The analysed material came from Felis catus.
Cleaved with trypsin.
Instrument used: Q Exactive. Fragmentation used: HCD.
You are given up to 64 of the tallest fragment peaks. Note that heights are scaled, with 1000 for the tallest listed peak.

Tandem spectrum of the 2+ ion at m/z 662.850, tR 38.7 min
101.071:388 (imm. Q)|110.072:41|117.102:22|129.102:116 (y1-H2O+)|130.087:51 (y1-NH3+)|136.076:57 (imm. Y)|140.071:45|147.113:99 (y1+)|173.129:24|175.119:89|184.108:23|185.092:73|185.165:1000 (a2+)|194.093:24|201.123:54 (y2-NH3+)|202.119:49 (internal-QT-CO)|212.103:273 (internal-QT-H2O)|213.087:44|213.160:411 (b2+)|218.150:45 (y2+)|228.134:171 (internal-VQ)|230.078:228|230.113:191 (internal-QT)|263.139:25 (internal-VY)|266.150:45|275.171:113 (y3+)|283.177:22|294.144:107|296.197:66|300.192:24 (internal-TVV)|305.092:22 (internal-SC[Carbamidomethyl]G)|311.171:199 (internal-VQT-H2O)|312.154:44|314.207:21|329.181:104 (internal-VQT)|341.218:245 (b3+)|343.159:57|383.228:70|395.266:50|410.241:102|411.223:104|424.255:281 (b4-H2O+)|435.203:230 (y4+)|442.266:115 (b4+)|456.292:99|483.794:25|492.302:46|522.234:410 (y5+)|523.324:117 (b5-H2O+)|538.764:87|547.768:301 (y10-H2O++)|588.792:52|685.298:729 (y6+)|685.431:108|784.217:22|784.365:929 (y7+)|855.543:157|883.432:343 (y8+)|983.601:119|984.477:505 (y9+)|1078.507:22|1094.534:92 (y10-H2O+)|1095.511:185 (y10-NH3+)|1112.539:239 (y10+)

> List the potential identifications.
IVQTVVYSC[Carbamidomethyl]GAK (99%)

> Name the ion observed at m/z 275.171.
m/z 275.171 is labelled y3+, which refers to the last 3 residues (GAK), charge 1+.